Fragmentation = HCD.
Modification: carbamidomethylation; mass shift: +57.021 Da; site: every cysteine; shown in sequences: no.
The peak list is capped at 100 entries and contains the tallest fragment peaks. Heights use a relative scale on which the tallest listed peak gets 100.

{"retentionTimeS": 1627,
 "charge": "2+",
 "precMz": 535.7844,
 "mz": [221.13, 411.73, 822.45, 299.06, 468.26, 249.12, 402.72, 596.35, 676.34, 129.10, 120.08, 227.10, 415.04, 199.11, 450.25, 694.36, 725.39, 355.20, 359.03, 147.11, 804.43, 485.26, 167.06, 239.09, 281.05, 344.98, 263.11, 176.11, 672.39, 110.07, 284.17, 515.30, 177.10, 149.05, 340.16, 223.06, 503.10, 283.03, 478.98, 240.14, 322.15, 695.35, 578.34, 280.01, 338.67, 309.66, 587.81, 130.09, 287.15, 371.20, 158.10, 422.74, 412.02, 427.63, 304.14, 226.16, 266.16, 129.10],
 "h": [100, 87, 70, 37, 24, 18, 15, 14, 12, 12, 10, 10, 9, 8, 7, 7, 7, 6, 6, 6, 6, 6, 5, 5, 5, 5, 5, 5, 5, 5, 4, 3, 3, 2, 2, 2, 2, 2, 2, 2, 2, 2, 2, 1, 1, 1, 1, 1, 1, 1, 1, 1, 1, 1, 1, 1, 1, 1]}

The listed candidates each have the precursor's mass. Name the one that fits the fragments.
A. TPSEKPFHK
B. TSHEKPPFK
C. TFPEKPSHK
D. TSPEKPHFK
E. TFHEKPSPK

Best fit: C
For the b and y ions, the match counts are 4 for A, 2 for B, 10 for C, 2 for D and 5 for E.

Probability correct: 0.99
Identified fragments:
| m/z | ion |
|---|---|
| 147.11 | y1 |
| 284.17 | y2 |
| 371.20 | y3 |
| 468.26 | y4 |
| 596.35 | y5 |
| 725.39 | y6 |
| 822.45 | y7 |
| 411.73 | y7(2+) |
| 485.26 | y8(2+) |
| 249.12 | b2 |
| 129.10 | y1-18 |
| 130.09 | y1-17 |
| 266.16 | y2-18 |
| 450.25 | y4-18 |
| 578.34 | y5-18 |
| 804.43 | y7-18 |
| 402.72 | y7-18(2+) |
| 221.13 | a2 |
| 199.11 | int. PE-28 |
| 226.16 | int. KP |
| 227.10 | int. PE |
| 304.14 | int. PSH-18 |
| 322.15 | int. PSH |
| 355.20 | int. PEK |
| 676.34 | int. PEKPSH |
| 110.07 | immonium H |
| 120.08 | immonium F |